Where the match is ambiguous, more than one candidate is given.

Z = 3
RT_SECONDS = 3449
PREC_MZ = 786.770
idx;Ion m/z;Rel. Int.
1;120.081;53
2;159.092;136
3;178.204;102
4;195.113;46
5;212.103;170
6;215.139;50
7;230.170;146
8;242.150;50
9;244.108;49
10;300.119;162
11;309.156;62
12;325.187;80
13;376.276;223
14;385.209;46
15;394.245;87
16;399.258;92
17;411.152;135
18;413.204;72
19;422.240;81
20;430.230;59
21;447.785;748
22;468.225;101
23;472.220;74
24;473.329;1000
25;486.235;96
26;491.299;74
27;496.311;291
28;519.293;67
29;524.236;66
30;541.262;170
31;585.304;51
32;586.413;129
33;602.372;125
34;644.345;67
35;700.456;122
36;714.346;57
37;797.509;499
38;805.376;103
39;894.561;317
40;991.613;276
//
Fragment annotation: y1 376.276 | y2 473.329 | y3 586.413 | y4 700.456 | y5 797.509 | y5++ 399.258 | y6 894.561 | y6++ 447.785 | y7 991.613 | y7++ 496.311 | b4 486.235 | b5 585.304 | b6 714.346 | b4-H2O 468.225 | a2 215.139 | internal PP 195.113 | internal PN 212.103 | internal LQ 242.150 | internal WG 244.108 | internal PSD 300.119 | internal PPN 309.156 | internal PNL 325.187 | internal VEPS 413.204 | internal PPNL 422.240 | internal WGVE 472.220 | internal PPPNL 519.293 | internal PSDLQ 541.262 | imm(W) 159.092 | whole tag 230.170
Top hit: EIWGVEPSDLQIPPPNLPK[TMT6plex] 99%
Matched intensity: 86% | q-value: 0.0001 | From protein: Glycogen phosphorylase, brain form (Pygb, Q8CI94) | Protein positions: 824-842 | Species: Mus musculus

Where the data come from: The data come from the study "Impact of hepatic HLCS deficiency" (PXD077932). Source species: Mus musculus. Sample conditions: run type: fraction series; material: liver; genotype: Hlcs floxed; time: 24 h fasted; tmt mix: eGFP-injected control and iCre-injected Hlcs liver knockout; fraction: 1. The protease used was trypsin. The mass spectrometer used was Orbitrap Fusion Lumos, with HCD as the fragmentation method.